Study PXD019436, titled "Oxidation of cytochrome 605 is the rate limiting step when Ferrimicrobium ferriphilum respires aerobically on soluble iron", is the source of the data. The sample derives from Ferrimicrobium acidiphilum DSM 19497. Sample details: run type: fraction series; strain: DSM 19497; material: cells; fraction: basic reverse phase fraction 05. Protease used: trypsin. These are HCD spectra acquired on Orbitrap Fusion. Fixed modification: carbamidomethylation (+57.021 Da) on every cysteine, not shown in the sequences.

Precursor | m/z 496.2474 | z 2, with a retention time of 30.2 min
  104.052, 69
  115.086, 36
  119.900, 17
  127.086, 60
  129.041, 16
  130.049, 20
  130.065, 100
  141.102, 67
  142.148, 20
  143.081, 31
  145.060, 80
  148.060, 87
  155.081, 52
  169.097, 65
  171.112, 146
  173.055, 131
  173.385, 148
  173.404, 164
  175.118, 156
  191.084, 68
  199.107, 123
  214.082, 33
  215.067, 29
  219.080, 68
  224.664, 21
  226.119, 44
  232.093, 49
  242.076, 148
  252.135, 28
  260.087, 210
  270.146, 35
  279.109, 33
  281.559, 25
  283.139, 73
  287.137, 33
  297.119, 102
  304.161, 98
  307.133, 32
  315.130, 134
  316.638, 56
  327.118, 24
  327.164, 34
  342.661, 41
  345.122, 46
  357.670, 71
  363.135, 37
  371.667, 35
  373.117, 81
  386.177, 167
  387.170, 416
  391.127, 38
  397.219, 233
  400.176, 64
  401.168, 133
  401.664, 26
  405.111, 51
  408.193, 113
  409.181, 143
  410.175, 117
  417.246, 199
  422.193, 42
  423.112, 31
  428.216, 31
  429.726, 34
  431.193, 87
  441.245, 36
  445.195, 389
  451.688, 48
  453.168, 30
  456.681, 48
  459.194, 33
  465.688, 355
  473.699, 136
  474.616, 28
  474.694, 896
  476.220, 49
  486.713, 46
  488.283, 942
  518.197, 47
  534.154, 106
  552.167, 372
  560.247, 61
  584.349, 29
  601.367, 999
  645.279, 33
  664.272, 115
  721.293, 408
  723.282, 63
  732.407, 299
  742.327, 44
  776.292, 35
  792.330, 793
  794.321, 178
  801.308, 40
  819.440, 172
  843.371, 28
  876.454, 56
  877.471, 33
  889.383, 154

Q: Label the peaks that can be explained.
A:
104.052,imm(M)
145.060,a2
173.055,b2
175.118,y1
232.093,a3
242.076,b3-H2O
260.087,b3
287.137,y2-NH3
304.161,y2
363.135,a4
373.117,b4-H2O
391.127,b4
417.246,y3
429.726,y8-H2O++
488.283,y4
601.367,y5
732.407,y6
819.440,y7
876.454,y8

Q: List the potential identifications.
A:
* N(deam)GSMLAIER: 0.99

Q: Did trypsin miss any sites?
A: Missed sites: 0.

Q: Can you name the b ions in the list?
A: b2, b3 and b4.